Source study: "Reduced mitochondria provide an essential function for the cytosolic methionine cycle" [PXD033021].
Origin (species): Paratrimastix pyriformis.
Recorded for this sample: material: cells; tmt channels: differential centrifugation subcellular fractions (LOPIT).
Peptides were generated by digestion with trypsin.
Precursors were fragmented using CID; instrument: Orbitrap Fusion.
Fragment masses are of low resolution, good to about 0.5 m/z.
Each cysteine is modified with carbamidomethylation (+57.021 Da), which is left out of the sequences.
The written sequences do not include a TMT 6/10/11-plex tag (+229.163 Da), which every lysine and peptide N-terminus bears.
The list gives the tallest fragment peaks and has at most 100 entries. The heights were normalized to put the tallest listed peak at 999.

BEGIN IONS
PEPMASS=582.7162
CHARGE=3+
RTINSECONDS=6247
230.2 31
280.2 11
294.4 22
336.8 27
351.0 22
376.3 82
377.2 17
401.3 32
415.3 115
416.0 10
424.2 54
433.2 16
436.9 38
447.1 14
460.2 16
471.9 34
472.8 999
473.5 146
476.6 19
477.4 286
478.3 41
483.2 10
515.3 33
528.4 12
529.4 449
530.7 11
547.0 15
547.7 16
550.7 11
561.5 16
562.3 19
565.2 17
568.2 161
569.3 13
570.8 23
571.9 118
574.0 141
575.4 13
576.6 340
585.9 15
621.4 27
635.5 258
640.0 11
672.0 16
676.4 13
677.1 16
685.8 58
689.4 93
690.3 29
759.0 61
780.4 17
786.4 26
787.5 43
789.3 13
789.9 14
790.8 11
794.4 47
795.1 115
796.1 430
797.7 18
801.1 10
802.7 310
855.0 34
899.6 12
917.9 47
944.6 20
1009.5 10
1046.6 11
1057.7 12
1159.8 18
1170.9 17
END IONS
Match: KIEDLLVTK
Assignment confidence: 0.99
Also possible: n/a
Modified residues: only the fixed ones
Theoretical neutral mass: 1745.1271 Da
Explained intensity: 59%
Source protein: DNA-directed RNA polymerase II subunit rpb3 (PAPYR_1158, A0ABQ8UV80)
Location: 263-271
Taxon: Paratrimastix pyriformis
Observed mass: 1745.127 Da
Fragment matches: y1+ 376.3, y2+ 477.4, y3+ 576.6, y4+ 689.4, y5+ 802.7, y6+ 917.9, b1++ 294.4, b2++ 351.0, b3++ 415.3, b4++ 472.8, b5++ 529.4, b7++ 635.5, y1+ isotope 377.2, y2+ isotope 478.3, y4+ isotope 690.3